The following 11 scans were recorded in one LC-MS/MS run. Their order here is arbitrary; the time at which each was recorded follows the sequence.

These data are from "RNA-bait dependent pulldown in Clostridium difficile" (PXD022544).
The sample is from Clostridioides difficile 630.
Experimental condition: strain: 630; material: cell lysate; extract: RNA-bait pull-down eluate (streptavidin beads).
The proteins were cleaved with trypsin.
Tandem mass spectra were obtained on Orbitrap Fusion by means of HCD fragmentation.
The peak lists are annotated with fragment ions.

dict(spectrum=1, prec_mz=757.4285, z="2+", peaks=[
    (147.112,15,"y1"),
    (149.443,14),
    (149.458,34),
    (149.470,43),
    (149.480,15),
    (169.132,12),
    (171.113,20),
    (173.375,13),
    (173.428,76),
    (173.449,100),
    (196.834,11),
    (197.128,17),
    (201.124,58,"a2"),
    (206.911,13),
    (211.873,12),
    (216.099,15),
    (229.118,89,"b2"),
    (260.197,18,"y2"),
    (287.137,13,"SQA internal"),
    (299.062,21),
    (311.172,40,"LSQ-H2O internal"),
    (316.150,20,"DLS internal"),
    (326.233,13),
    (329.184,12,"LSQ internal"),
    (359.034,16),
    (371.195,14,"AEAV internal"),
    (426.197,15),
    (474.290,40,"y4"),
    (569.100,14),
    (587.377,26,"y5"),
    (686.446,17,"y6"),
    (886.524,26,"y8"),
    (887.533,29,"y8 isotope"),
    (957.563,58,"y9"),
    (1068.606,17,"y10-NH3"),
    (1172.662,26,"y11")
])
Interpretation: IDLSQAEAVIDVIK
Certainty: confident
tR = 37.1 min

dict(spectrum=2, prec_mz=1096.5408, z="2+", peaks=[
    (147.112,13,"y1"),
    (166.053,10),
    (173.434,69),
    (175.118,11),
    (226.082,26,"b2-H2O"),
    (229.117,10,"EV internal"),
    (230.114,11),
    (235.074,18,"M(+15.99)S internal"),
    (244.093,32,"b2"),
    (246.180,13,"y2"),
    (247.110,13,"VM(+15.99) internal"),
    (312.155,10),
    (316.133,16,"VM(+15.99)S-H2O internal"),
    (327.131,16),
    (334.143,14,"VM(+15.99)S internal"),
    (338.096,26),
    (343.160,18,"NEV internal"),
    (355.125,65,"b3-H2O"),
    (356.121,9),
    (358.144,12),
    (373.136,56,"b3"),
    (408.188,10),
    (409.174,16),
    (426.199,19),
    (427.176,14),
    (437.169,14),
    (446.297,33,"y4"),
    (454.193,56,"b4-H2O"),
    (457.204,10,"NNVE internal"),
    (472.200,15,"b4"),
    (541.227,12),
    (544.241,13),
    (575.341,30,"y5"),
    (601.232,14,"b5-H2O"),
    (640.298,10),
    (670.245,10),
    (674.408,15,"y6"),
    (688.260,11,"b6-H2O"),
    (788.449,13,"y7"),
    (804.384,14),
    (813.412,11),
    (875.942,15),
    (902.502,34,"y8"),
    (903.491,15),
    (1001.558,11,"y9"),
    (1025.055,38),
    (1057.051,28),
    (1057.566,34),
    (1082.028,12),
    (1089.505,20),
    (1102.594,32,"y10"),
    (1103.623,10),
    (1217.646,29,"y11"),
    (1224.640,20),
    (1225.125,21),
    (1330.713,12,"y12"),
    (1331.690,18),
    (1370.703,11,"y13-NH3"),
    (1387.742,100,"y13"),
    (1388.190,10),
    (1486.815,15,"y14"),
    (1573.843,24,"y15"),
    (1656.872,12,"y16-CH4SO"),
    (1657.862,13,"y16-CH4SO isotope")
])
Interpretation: ENEVM(+15.99)SVGLDTVNNVESLVK
Certainty: confident
tR = 33.9 min

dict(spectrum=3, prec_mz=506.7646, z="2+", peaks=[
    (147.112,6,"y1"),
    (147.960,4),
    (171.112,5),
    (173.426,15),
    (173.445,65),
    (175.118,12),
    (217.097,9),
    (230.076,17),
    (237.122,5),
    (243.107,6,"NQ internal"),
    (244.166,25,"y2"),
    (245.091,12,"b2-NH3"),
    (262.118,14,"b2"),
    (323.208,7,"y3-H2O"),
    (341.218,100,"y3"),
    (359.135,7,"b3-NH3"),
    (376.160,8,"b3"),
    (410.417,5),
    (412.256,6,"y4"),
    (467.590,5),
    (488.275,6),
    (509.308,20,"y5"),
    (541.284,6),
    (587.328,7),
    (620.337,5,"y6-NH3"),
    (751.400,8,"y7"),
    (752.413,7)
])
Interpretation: FNNQPAPPK
Certainty: confident
tR = 18.6 min

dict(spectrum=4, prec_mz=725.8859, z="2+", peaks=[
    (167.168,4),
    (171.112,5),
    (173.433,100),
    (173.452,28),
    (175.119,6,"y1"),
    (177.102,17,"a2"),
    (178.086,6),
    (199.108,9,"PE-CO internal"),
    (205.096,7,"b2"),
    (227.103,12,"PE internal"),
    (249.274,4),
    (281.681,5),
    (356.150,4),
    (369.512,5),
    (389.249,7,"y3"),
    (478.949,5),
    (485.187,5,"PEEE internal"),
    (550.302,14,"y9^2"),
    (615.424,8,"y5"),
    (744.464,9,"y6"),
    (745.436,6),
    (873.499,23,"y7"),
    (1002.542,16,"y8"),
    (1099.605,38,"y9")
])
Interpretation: GFFPEEELITLR
Certainty: confident
tR = 36.0 min

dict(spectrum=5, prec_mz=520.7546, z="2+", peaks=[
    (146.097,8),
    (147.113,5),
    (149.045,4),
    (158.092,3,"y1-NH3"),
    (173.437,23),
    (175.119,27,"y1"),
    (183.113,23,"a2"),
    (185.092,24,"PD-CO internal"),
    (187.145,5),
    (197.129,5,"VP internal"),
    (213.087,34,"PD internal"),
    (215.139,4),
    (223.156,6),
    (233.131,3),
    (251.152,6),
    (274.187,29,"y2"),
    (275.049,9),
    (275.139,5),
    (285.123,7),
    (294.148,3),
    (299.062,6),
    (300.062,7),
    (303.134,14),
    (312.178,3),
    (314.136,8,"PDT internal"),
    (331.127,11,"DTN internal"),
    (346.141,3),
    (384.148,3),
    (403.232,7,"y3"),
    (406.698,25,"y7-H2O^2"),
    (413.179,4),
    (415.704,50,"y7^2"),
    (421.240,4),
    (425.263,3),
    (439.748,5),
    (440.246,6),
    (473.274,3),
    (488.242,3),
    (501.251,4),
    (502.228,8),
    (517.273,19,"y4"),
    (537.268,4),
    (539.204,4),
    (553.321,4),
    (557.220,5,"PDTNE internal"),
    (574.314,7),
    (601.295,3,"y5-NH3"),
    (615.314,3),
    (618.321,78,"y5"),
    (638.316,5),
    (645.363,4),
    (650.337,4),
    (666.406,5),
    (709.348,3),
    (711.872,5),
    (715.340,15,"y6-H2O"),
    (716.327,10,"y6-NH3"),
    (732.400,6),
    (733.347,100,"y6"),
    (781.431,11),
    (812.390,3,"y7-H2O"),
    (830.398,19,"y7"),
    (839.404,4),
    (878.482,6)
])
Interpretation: (-17.03)-QVPDTNEVR
Certainty: confident
Likely co-fragmented peptide: YPDLQIHR, charge 2, m/z 521.28; its peaks: 312.178 -> y2; 425.263 -> y3; 553.321 -> y4; 666.406 -> y5; 781.431 -> y6; 878.482 -> y7
tR = 23.9 min

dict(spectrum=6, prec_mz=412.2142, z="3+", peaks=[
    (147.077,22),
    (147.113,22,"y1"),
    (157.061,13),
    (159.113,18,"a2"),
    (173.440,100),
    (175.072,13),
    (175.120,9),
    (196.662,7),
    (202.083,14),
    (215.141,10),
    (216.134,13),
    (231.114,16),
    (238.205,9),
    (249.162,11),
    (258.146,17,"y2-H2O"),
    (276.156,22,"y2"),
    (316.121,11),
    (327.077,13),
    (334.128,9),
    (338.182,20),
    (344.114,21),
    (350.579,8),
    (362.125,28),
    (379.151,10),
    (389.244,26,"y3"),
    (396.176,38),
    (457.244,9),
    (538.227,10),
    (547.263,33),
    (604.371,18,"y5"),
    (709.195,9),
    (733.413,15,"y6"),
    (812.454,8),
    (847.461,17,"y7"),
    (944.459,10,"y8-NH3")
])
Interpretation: VSSNNESKLEK
Certainty: confident
tR = 14.8 min

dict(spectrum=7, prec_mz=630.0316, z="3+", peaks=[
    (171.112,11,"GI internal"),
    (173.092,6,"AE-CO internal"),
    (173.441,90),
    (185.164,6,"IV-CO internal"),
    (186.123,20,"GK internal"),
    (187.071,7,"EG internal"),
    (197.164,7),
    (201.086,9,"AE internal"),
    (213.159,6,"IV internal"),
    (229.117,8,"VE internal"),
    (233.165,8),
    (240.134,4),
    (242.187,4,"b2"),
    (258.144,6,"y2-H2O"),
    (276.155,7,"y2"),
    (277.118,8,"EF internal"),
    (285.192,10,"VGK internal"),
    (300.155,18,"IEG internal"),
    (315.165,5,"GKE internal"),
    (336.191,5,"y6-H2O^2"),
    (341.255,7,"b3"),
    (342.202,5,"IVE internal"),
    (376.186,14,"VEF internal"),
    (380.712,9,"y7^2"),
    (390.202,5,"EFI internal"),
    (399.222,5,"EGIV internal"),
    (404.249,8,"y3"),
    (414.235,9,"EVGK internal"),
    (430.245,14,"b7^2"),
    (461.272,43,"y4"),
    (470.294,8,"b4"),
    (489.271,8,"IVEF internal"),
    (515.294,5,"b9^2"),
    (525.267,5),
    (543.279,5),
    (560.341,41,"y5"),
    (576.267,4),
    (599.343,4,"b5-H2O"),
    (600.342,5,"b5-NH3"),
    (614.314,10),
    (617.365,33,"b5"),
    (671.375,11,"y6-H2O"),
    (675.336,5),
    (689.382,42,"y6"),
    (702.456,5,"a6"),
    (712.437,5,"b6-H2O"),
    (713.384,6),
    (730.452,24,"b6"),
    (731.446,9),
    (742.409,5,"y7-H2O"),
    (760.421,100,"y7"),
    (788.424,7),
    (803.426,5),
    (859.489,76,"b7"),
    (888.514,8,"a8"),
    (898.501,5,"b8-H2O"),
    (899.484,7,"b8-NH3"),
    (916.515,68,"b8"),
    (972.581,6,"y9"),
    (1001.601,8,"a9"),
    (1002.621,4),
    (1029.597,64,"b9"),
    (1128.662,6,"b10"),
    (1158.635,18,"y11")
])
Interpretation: KIVEFIEGIVAEVGKEK
Certainty: confident
tR = 36.4 min

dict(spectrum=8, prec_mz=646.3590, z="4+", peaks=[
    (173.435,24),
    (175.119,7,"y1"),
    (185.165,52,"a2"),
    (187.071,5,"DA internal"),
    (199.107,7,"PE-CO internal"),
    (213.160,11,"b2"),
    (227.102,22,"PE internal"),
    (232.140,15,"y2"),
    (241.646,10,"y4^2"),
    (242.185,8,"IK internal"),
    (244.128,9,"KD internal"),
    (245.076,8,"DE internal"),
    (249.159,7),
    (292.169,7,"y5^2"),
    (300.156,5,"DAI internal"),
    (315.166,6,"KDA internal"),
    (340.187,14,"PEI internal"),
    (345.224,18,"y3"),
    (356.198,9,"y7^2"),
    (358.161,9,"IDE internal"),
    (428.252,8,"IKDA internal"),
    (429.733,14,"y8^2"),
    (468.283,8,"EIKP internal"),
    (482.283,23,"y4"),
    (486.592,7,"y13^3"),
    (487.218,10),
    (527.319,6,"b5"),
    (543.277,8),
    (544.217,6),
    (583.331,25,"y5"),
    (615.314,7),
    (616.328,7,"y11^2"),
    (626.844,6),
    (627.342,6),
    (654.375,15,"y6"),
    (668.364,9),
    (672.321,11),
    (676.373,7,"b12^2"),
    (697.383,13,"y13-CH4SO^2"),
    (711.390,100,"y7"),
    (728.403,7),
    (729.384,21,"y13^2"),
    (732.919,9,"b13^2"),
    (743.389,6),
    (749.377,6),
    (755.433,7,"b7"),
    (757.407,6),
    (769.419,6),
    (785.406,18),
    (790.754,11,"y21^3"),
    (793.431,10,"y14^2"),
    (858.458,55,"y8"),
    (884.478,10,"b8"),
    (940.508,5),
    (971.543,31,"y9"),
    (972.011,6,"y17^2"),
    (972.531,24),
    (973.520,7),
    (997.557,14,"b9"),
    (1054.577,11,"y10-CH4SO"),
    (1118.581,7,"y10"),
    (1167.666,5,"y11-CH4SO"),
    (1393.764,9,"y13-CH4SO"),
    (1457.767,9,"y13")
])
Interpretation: VIKDAIDEIKPEIM(+15.99)LFGATHIGR
Certainty: confident
tR = 32.3 min

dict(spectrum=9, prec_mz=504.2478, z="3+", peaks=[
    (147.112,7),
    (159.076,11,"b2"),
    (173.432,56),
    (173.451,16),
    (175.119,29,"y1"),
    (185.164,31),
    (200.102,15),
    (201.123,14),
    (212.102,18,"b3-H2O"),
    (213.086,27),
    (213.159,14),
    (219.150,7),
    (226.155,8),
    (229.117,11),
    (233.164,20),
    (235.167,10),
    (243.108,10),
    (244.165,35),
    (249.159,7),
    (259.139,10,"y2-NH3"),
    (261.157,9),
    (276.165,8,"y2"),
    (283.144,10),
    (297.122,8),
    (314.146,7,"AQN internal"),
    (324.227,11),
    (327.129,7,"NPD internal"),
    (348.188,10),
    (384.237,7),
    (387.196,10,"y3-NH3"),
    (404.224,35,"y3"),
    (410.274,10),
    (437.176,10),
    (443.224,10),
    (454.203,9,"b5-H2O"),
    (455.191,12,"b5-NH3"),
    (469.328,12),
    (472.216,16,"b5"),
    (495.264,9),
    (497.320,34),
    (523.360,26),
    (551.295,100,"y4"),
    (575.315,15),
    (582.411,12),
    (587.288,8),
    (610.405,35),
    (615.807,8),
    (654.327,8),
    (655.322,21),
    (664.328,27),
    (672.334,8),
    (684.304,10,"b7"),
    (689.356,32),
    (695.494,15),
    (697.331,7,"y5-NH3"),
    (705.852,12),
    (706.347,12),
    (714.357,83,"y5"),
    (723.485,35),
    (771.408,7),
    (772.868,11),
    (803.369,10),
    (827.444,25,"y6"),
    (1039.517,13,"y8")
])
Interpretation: GTAQNPDIYFQTR
Certainty: confident
tR = 27.0 min

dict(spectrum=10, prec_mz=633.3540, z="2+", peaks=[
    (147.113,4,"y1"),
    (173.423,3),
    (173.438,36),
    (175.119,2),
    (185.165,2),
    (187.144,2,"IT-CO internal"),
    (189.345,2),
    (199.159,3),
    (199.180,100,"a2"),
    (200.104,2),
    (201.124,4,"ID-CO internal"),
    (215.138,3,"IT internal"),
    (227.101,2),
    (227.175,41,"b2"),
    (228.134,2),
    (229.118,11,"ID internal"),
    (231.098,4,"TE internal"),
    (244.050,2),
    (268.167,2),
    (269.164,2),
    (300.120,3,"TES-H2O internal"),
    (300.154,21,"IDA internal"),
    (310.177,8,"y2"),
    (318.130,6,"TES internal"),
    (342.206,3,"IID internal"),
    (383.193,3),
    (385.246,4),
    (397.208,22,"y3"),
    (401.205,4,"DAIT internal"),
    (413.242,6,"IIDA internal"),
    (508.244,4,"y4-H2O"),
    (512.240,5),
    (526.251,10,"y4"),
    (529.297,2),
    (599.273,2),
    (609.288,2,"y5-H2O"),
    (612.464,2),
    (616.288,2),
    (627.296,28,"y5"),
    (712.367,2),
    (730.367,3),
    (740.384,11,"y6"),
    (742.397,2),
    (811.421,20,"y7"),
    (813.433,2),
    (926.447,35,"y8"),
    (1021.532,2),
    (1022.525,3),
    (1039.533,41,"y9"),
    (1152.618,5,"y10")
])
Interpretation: IIIDAITESYK
Certainty: confident
tR = 30.4 min

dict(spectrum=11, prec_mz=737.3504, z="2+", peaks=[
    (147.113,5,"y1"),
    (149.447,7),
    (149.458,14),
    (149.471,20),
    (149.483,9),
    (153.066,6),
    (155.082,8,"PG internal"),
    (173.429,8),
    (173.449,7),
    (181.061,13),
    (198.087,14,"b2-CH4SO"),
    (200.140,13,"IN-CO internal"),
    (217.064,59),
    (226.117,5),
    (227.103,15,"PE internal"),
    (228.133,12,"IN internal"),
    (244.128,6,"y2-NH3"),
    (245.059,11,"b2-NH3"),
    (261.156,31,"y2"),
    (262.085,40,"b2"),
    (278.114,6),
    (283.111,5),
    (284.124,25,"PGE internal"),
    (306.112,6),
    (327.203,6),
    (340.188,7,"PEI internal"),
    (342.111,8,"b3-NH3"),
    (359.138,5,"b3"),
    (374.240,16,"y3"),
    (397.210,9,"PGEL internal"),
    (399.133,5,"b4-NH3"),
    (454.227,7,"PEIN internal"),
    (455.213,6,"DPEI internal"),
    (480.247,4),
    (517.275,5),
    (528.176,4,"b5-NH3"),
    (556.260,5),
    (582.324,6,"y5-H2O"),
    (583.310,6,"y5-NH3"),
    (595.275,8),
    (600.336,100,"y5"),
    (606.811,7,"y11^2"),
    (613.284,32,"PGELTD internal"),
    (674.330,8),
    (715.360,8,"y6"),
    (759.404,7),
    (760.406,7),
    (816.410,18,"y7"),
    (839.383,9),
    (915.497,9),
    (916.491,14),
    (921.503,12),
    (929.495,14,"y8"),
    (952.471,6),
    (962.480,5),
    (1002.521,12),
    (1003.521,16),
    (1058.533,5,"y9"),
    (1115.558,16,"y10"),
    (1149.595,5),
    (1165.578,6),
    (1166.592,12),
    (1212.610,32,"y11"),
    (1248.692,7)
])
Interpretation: M(+15.99)NPGELTDPEINK
Certainty: confident
Likely co-fragmented peptide: SAM(+15.99)YSGVIESTGPR, charge 2, m/z 735.85; its peaks: 306.112 -> b3; 517.275 -> y5; 759.404 -> y7; 1002.521 -> y10; 1165.578 -> y11
tR = 23.6 min